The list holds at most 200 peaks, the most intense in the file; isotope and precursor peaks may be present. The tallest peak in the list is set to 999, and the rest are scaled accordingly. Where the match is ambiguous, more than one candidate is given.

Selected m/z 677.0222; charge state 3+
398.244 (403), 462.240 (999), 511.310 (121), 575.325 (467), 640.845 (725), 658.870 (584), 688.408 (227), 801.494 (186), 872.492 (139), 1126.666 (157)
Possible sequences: {"AFGYTVEALEM[Oxidation]LLLPM[Oxidation]AK": "60%"}
Fragment ions: 462.24 y4, 575.33 y5, 688.41 y6, 801.49 y7

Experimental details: Source organism: Arabidopsis thaliana. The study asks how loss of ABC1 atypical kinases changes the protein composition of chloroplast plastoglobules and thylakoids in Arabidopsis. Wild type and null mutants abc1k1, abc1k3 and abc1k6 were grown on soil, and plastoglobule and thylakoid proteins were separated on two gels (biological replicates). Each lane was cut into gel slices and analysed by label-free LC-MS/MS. Sample conditions: strain: Col-0; time: 2.5 weeks growth; medium: soil, 16 hour photoperiod. Digestion was done with trypsin. The mass spectrometer was Q Exactive.